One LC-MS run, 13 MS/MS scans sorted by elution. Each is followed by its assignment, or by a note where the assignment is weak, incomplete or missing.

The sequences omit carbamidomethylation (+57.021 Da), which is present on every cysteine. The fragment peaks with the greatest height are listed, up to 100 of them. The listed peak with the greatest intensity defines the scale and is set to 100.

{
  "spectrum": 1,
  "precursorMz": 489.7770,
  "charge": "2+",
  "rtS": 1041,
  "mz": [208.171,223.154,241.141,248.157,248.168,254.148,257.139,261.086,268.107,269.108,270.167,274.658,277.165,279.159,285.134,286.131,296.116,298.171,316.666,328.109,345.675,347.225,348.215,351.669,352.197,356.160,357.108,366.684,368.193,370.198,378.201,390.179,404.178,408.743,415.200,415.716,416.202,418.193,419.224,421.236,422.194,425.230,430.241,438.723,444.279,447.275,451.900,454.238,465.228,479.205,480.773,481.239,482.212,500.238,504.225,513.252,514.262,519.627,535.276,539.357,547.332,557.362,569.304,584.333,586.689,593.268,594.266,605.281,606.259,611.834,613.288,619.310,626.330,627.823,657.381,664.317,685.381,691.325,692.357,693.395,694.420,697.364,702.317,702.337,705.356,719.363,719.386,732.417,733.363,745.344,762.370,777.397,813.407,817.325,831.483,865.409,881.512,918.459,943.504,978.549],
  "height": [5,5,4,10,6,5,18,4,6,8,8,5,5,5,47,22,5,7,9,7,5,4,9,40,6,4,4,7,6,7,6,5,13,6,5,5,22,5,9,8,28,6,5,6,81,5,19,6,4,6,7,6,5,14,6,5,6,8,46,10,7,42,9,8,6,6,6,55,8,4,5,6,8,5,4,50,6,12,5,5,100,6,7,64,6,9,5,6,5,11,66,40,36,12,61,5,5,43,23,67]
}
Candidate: FHHLPVTK
Confidence in the match: 0.99
Fragment matches:
248.157 → y2
257.139 → a2
285.134 → b2
316.666 → b5 2+
347.225 → y3
404.178 → b3-H2O
422.194 → b3
444.279 → y4
480.773 → p-H2O 2+
535.276 → b4
539.357 → y5-H2O
557.362 → y5
694.420 → y6
831.483 → y7
978.549 → p

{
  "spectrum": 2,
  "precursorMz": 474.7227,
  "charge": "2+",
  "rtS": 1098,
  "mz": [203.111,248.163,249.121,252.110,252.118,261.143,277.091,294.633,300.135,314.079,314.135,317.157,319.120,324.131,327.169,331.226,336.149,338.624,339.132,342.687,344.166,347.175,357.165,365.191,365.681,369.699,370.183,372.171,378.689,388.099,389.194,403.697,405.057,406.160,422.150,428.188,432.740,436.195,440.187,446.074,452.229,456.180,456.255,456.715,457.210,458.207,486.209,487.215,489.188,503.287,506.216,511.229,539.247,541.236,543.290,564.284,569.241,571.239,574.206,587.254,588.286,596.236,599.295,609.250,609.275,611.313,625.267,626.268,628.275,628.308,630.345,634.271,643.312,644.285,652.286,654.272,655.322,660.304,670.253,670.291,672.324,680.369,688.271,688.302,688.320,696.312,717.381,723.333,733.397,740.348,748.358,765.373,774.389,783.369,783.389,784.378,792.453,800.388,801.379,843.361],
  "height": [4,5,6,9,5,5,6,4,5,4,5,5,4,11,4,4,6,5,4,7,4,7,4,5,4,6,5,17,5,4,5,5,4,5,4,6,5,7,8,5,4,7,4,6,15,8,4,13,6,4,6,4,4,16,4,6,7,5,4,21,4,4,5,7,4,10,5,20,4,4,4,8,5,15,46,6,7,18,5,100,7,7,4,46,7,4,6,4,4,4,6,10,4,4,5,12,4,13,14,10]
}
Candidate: FSHNTTIE
Confidence in the match: 0.95
Fragment matches:
261.143 → y2
344.166 → a3
372.171 → b3
440.187 → SHNT internal
486.209 → b4
569.241 → b5-H2O
587.254 → b5
660.304 → a6
670.291 → b6-H2O
688.302 → b6
783.369 → b7-H2O
801.379 → b7

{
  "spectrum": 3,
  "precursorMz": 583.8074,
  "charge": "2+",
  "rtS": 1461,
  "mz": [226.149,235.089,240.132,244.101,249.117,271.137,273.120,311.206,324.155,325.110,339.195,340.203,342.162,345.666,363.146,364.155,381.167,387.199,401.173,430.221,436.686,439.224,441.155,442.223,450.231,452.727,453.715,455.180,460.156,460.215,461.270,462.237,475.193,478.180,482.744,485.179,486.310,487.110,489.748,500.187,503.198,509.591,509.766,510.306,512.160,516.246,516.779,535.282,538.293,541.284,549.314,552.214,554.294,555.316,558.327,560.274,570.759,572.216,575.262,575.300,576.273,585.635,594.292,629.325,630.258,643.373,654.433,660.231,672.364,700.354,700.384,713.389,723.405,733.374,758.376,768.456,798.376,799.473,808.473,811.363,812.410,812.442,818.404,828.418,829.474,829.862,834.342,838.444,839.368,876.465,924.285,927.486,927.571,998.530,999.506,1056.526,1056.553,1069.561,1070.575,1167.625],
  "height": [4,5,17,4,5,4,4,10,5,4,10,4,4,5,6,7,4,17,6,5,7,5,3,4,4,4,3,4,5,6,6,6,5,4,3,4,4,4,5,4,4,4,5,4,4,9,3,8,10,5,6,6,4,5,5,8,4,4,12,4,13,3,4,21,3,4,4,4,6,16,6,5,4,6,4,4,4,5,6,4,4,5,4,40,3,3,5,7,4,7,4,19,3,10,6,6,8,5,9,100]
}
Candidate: PAAVQALEPDR
Confidence in the match: 0.99
Fragment matches:
240.132 → b3
273.120 → y2-NH3
387.199 → y3
450.231 → b5-NH3
516.246 → y4
535.282 → y10 2+
538.293 → b6
575.300 → p-NH3 2+
629.325 → y5
700.354 → y6
828.418 → y7
927.486 → y8
998.530 → y9
1069.561 → y10

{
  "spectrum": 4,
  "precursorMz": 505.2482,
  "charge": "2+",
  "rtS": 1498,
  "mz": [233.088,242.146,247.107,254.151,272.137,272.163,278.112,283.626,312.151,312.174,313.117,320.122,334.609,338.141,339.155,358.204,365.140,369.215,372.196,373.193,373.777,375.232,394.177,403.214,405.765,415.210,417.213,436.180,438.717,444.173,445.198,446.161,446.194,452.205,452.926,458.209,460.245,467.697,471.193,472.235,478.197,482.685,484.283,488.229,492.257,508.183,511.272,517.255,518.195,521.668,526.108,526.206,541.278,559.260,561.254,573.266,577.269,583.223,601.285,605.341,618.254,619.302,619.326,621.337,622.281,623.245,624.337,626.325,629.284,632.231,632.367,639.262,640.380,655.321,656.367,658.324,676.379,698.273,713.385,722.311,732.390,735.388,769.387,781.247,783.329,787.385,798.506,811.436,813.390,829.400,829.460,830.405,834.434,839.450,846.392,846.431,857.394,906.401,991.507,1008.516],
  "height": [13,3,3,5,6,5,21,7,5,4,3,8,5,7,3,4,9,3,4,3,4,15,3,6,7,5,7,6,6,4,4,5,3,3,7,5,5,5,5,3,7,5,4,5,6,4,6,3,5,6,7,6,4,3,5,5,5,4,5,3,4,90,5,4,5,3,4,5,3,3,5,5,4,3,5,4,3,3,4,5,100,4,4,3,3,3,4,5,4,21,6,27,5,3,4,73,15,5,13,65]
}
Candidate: YNLDESIR
Confidence in the match: 0.98
Fragment matches:
278.112 → b2
358.204 → y3-NH3
373.193 → b3-H2O
375.232 → y3
415.210 → y7-NH3 2+
601.285 → y5-H2O
619.302 → y5
722.311 → b6
732.390 → y6
829.400 → y7-NH3
846.431 → y7

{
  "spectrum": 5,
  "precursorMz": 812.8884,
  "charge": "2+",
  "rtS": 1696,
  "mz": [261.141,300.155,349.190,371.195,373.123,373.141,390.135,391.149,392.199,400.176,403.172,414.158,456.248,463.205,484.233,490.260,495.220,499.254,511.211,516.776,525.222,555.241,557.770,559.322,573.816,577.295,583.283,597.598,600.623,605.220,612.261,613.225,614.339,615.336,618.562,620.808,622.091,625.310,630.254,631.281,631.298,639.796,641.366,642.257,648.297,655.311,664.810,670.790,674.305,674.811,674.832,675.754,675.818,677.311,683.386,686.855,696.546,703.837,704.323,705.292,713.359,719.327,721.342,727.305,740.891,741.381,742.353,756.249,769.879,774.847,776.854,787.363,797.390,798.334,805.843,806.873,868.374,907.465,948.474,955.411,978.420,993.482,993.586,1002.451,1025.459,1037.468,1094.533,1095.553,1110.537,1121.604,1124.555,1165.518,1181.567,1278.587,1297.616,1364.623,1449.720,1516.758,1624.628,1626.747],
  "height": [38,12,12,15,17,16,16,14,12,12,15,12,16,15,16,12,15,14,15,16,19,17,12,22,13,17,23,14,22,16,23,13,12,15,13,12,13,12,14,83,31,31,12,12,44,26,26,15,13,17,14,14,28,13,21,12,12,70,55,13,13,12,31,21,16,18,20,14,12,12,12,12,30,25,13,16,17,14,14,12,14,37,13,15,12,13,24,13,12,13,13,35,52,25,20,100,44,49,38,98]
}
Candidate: SLQDSTSFKPASDIE
Confidence in the match: 0.99
Fragment matches:
261.141 → y2
371.195 → y7-H2O 2+
463.205 → y4
625.310 → b12 2+
631.298 → y6
639.796 → y12-H2O 2+
674.305 → b13-NH3 2+
674.811 → b13-NH3 2+ isotope
703.837 → y13-H2O 2+
704.323 → y13-NH3 2+
719.327 → b7
741.381 → y7-H2O
742.353 → y7-NH3
993.482 → y9
1094.533 → y10
1181.567 → y11
1278.587 → y12-H2O
1364.623 → b13

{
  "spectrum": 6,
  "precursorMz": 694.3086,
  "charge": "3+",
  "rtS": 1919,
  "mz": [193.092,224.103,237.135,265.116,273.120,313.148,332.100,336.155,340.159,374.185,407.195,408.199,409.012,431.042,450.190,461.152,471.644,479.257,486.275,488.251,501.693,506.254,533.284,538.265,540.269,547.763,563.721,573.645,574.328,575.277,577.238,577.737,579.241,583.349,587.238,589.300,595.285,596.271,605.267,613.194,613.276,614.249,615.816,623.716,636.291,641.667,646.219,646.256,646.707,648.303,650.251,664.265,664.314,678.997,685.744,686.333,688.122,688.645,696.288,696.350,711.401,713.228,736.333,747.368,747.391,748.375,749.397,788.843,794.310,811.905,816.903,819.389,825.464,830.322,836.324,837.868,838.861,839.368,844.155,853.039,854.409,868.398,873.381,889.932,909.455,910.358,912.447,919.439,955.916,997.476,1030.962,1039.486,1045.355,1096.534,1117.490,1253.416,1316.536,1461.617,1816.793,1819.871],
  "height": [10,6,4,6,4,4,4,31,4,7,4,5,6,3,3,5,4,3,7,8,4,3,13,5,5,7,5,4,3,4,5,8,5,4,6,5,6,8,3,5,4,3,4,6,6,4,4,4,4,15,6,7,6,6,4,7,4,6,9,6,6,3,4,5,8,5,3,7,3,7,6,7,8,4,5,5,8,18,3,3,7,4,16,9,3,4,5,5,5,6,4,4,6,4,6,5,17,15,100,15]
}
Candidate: no peptide assigned

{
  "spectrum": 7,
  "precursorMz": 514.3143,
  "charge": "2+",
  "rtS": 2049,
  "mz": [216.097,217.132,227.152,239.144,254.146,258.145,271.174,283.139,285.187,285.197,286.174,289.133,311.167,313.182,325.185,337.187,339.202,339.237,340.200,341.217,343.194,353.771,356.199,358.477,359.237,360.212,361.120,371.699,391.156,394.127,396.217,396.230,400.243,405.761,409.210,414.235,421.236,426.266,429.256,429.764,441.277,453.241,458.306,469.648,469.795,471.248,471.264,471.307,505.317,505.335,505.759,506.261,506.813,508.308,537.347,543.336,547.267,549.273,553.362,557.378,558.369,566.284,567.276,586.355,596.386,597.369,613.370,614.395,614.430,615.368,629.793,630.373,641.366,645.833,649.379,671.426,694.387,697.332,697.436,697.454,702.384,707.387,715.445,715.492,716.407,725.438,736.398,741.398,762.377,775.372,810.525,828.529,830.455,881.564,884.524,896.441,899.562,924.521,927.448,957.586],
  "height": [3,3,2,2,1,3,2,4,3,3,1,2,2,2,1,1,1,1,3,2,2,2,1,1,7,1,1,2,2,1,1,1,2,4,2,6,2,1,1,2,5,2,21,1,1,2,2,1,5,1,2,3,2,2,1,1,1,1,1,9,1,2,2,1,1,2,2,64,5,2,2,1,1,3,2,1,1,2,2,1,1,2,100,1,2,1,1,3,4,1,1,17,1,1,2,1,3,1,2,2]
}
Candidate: AGALTGVVALR
Confidence in the match: 0.99
Fragment matches:
258.145 → TGV internal
271.174 → y2-NH3
286.174 → ALT internal
313.182 → b4
343.194 → GALT internal
359.237 → y3
396.230 → b5-H2O
405.761 → y8-H2O 2+
414.235 → b5
441.277 → y4-NH3
453.241 → b6-H2O
458.306 → y4
469.795 → y10-H2O 2+
471.248 → b6
505.317 → p-H2O 2+
557.378 → y5
597.369 → y6-NH3
614.395 → y6
697.436 → y7-H2O
715.445 → y7
810.525 → y8-H2O
828.529 → y8
881.564 → y9-H2O
899.562 → y9

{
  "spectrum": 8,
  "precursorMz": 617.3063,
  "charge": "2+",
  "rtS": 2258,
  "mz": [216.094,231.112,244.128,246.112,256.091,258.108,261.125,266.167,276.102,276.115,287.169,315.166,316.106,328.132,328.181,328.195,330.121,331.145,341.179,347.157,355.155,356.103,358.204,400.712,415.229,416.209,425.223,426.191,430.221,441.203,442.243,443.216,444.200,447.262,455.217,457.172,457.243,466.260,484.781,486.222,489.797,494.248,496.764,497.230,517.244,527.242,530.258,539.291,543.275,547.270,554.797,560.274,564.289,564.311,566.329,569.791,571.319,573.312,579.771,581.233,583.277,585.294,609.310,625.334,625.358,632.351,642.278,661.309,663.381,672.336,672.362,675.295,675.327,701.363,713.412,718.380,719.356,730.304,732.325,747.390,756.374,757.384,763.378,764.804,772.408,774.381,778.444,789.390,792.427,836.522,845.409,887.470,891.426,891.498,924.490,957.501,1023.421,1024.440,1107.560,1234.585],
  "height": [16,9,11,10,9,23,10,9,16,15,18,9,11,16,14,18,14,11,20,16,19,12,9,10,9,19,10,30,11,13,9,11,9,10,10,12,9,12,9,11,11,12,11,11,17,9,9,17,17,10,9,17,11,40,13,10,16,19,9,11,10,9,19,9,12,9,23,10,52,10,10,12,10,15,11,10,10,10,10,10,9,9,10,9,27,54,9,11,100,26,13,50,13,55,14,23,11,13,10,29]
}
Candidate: VSGAAMSGLLAQE
Confidence in the match: 0.85
Fragment matches:
244.128 → b3
258.108 → y2-H2O
276.115 → y2
287.169 → a4
315.166 → b4
347.157 → y3
443.216 → y4-NH3
517.244 → b6
661.309 → b8
756.374 → b9-H2O
774.381 → b9
887.470 → b10

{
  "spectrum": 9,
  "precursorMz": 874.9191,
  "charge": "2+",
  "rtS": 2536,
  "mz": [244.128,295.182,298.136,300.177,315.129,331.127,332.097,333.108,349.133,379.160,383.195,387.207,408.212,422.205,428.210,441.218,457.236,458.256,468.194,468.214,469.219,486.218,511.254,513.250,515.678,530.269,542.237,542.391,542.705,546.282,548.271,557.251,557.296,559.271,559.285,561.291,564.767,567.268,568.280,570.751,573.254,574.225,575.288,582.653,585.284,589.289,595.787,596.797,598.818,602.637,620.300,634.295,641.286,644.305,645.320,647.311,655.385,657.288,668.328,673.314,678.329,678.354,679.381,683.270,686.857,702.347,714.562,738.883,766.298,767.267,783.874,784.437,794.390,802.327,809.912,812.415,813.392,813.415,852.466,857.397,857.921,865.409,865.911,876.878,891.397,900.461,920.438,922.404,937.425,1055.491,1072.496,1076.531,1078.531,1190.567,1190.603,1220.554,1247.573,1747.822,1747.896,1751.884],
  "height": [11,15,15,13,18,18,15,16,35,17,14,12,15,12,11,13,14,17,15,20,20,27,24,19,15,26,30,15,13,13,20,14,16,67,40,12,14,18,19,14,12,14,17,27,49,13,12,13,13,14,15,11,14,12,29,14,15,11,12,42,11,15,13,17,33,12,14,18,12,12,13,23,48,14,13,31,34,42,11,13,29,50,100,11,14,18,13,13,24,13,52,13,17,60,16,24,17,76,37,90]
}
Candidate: EGEGIVAGVTYNPITND
Confidence in the match: 0.85
Fragment matches:
331.127 → y3-H2O
349.133 → y3
379.160 → TYN internal
468.214 → b5-H2O
486.218 → b5
557.296 → a6
559.271 → y5
567.268 → b6-H2O
585.284 → b6
673.314 → y6
812.415 → b9
865.911 → p-H2O 2+
937.425 → y8
1076.531 → b11
1190.567 → b12

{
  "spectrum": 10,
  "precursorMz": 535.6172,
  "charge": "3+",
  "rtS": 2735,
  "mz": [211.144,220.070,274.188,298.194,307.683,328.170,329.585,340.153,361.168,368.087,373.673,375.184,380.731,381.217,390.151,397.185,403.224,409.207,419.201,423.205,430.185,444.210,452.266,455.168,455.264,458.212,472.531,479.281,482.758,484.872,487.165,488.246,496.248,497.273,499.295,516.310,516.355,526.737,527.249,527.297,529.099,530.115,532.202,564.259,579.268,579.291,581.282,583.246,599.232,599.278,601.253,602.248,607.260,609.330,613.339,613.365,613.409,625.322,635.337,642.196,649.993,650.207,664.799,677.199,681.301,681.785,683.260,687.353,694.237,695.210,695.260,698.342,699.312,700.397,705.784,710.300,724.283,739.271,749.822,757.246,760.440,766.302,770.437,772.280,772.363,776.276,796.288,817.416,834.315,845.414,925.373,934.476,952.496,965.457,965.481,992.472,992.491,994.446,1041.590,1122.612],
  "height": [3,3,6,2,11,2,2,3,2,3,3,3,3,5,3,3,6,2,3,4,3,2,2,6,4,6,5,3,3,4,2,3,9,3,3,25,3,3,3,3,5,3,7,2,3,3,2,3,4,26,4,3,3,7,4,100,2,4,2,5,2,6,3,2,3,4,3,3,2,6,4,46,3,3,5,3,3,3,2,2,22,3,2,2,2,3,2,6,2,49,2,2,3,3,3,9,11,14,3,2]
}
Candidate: TERPDVFFPIEVR
Confidence in the match: 0.99
Fragment matches:
211.144 → PI internal
274.188 → y2
403.224 → y3
423.205 → b7 2+
499.295 → y4-NH3
516.310 → y4
599.278 → b5
613.365 → y5
698.342 → b6
760.440 → y6
817.416 → a7
845.414 → b7
992.491 → b8

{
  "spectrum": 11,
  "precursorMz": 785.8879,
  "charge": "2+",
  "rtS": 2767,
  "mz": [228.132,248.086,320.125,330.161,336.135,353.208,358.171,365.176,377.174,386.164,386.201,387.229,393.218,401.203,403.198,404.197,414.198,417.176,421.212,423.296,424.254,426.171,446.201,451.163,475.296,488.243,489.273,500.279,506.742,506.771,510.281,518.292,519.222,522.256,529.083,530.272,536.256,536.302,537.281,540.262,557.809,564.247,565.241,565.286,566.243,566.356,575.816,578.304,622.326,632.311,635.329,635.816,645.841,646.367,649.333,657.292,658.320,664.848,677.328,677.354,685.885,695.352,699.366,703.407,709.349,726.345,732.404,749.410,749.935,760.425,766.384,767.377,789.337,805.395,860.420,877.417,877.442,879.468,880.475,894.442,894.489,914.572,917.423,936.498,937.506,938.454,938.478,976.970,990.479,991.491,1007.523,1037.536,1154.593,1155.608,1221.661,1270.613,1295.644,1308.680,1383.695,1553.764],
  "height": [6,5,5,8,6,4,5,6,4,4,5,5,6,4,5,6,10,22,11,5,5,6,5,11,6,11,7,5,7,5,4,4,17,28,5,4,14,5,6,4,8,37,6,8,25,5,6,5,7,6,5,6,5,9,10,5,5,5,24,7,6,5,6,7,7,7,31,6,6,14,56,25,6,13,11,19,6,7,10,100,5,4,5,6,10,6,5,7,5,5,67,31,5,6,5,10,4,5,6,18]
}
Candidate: GMIDFIQGSVNYAR
Confidence in the match: 0.90
Fragment matches:
358.171 → GSVN internal
386.201 → IQGS internal
417.176 → b4
564.247 → b5
622.326 → y5
649.333 → a6
677.328 → b6
709.349 → y6
766.384 → y7
805.395 → b7
877.417 → y8-NH3
894.442 → y8
1007.523 → y9
1154.593 → y10

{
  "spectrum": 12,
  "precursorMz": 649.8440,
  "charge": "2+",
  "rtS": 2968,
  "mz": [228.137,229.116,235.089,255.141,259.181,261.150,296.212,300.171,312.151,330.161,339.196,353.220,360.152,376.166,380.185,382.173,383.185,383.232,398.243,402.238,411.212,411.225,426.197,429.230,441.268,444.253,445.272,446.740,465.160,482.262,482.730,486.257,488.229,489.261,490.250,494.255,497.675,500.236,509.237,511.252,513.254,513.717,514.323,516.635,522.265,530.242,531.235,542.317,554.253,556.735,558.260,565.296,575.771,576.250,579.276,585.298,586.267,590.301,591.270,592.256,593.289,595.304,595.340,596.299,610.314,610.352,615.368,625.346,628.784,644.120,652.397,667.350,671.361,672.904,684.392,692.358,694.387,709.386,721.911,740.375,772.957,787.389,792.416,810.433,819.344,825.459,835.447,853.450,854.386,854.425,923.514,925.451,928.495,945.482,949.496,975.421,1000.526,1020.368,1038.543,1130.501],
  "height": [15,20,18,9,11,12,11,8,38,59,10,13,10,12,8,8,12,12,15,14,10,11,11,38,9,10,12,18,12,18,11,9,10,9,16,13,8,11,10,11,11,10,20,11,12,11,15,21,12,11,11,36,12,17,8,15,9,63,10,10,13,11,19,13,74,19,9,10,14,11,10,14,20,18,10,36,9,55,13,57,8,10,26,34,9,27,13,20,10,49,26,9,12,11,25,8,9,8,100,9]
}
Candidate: ALNPDVVTLDIE
Confidence in the match: 0.99
Fragment matches:
376.166 → y3
411.225 → PDVV internal
426.197 → NPDV internal
429.230 → VTLD internal
489.261 → y4
511.252 → b5
590.301 → y5
593.289 → b6-NH3
610.314 → b6
671.361 → y6-H2O
692.358 → b7-NH3
709.386 → b7
792.416 → b8-H2O
810.433 → b8
923.514 → b9
1000.526 → y9
1038.543 → b10

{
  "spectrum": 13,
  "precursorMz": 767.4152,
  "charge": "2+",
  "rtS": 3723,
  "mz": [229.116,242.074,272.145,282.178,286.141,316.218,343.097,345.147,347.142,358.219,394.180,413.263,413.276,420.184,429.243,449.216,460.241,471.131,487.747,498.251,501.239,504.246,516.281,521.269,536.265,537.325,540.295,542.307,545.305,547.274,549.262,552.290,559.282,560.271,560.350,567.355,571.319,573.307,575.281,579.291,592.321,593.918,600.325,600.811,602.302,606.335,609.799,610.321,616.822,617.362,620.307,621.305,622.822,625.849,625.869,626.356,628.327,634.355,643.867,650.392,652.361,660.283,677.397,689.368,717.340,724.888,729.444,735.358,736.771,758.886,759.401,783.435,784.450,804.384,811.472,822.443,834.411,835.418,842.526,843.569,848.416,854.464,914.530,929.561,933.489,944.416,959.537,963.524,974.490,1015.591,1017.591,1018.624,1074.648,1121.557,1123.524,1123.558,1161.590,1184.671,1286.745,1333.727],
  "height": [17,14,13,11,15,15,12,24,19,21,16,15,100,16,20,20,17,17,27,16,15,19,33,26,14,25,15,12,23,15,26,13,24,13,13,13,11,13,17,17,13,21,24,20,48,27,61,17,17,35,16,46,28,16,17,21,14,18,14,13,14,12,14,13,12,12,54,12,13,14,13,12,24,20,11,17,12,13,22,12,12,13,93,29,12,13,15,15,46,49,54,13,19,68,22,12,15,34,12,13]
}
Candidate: VTSGGFAPSLGFPIAI
Confidence in the match: 0.99
Fragment matches:
282.178 → PIA internal
316.218 → y3
413.276 → y4
521.269 → a6
549.262 → b6
560.350 → y5
602.302 → b7-H2O
617.362 → y6
620.307 → b7
804.384 → b9
914.530 → y9
974.490 → b11
1121.557 → b12
1333.727 → y14

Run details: Taxon: Caulobacter vibrioides NA1000. Recorded for this sample: strain: NA1000; medium: PYE. The proteins had been digested by trypsin. MS used: timsTOF Pro.